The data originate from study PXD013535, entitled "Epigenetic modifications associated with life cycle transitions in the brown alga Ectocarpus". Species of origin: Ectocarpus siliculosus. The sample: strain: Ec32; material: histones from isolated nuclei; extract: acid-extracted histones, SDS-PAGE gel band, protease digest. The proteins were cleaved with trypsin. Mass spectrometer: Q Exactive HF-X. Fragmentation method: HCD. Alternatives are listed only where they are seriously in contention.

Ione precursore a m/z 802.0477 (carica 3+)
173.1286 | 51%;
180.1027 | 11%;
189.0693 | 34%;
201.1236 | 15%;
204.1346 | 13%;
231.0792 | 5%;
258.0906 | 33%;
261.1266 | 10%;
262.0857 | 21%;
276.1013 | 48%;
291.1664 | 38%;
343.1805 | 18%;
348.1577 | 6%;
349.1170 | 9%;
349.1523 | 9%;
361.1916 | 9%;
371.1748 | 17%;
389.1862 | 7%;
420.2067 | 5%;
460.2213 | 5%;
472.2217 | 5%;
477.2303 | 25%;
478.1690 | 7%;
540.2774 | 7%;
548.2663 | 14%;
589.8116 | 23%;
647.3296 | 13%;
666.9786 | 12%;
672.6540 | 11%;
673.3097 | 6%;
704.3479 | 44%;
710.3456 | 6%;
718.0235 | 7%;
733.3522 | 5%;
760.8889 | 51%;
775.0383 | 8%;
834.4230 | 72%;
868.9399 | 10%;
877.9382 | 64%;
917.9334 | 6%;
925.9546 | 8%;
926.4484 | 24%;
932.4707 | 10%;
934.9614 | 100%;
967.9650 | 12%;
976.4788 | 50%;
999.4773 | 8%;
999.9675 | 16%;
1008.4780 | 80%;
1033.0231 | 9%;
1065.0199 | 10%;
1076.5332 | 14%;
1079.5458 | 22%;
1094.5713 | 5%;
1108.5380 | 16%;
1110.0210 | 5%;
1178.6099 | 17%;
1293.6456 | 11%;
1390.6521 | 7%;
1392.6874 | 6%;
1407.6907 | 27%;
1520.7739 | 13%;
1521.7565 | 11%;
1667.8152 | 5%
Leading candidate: GMSIM(ox)NSFINDVFERVAGESGK
Chance of being right: 99%
Modifications: oxidation on M5; Chemical formula: C102H162N28O35S2; Explained intensity: 88%; Backbone bonds with an ion: 18 of 21; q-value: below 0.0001; Source protein: Histone H2B (Esi_0037_0094, D7FWI8); Location: 50-71; Neutral mass: 2403.121 Da
Peak annotations:
173.1286 | 51% int. SI-CO;
180.1027 | 11% n/a;
189.0693 | 34% b2;
201.1236 | 15% int. SI;
204.1346 | 13% y2;
231.0792 | 5% n/a;
258.0906 | 33% b3-H2O;
261.1266 | 10% int. IM(ox);
262.0857 | 21% int. M(ox)N;
276.1013 | 48% b3;
291.1664 | 38% y3;
343.1805 | 18% n/a;
348.1577 | 6% int. SIM(ox);
349.1170 | 9% int. M(ox)NS;
349.1523 | 9% int. NSF;
361.1916 | 9% a4;
371.1748 | 17% b4-H2O;
389.1862 | 7% b4;
420.2067 | 5% y4;
460.2213 | 5% n/a;
472.2217 | 5% b5-CH4SO;
477.2303 | 25% y5;
478.1690 | 7% n/a;
540.2774 | 7% y10^2+;
548.2663 | 14% y6;
589.8116 | 23% y11^2+;
647.3296 | 13% y7;
666.9786 | 12% n/a;
672.6540 | 11% n/a;
673.3097 | 6% n/a;
704.3479 | 44% y13^2+;
710.3456 | 6% y19^3+;
718.0235 | 7% n/a;
733.3522 | 5% n/a;
760.8889 | 51% y14^2+;
775.0383 | 8% n/a;
834.4230 | 72% y15^2+;
868.9399 | 10% y16-H2O^2+;
877.9382 | 64% y16^2+;
917.9334 | 6% n/a;
925.9546 | 8% y17-H2O^2+;
926.4484 | 24% y17-NH3^2+;
932.4707 | 10% y9;
934.9614 | 100% y17^2+;
967.9650 | 12% n/a;
976.4788 | 50% y18-CH4SO^2+;
999.4773 | 8% y18-H2O^2+;
999.9675 | 16% y18-NH3^2+;
1008.4780 | 80% y18^2+;
1033.0231 | 9% y19-CH4SO^2+;
1065.0199 | 10% y19^2+;
1076.5332 | 14% y20-CH4SO^2+;
1079.5458 | 22% y10;
1094.5713 | 5% n/a;
1108.5380 | 16% y20^2+;
1110.0210 | 5% n/a;
1178.6099 | 17% y11;
1293.6456 | 11% y12;
1390.6521 | 7% y13-NH3;
1392.6874 | 6% n/a;
1407.6907 | 27% y13;
1520.7739 | 13% y14;
1521.7565 | 11% n/a;
1667.8152 | 5% n/a